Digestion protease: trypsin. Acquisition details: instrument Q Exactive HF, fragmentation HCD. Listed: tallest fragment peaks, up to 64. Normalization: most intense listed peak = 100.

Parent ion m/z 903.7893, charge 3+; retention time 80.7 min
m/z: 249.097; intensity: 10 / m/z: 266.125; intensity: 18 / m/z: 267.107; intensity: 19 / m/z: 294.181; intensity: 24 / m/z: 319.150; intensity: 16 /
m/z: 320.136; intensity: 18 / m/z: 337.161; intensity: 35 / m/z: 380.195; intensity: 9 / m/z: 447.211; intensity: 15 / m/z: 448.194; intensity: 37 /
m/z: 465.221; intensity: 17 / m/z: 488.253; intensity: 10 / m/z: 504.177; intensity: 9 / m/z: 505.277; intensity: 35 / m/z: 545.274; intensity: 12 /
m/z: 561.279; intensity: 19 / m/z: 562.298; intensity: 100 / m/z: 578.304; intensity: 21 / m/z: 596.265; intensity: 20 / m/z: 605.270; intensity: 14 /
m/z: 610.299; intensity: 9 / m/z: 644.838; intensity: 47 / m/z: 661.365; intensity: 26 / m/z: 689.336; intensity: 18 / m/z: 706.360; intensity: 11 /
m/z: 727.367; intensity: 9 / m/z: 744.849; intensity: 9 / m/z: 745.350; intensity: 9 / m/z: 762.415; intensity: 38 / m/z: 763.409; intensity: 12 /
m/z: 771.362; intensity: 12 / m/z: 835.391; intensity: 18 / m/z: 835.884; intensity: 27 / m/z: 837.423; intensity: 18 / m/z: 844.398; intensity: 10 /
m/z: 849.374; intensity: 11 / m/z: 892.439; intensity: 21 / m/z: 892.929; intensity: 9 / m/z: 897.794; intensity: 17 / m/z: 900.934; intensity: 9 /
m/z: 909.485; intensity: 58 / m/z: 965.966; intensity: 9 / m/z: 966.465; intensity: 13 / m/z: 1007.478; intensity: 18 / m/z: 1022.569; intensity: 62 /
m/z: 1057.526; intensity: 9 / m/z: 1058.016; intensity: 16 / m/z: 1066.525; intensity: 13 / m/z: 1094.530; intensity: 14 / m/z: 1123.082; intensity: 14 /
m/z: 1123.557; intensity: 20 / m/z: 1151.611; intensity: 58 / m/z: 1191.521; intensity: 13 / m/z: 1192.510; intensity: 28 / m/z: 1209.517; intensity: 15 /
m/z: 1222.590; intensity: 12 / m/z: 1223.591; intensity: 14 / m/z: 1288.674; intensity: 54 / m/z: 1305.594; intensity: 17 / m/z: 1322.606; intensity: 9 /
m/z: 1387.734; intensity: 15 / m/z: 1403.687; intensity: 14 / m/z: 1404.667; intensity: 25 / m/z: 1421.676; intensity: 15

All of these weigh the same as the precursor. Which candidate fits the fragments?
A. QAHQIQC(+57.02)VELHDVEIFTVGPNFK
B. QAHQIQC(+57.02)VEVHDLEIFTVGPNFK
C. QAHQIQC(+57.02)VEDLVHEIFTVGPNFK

Candidate C.

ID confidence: 99%
Labelled peaks: y5 = 562.298, y9 = 1022.569, y8 = 909.485, y10 = 1151.611, y11 = 1288.674, y11++ = 644.838, y7 = 762.415, b4-NH3 = 448.194, b3 = 337.161, y4 = 505.277, b10-NH3 = 1192.510, b14-NH3++ = 835.884, y6 = 661.365, b12-NH3 = 1404.667, y2 = 294.181, b5 = 578.304, b10-H2O++ = 596.265, int HE = 267.107, b5-NH3 = 561.279, int HQ = 266.125, b14-H2O++ = 835.391, b3-NH3 = 320.136, b6-NH3 = 689.336, y21+++ = 837.423, b11-NH3 = 1305.594, precursor-H2O+++ = 897.794, b4 = 465.221, b3-H2O = 319.150, y18-NH3++ = 1058.016, b12 = 1421.676, b10 = 1209.517, y12 = 1387.734, b4-H2O = 447.211, b10++ = 605.270, b12-H2O = 1403.687, y19++ = 1123.082, b19-NH3++ = 1094.530, y18++ = 1066.525, b16-NH3++ isotope = 966.465, b10-H2O = 1191.521, b13-NH3++ = 771.362, y5-NH3 = 545.274, b6 = 706.360, b7-NH3 = 849.374, int HE-H2O = 249.097, b14++ = 844.398, y4-NH3 = 488.253, b16-NH3++ = 965.966, int C(+57.02)VED = 504.177, b15++ = 900.934, y18-H2O++ = 1057.526, b11 = 1322.606, int HEI = 380.195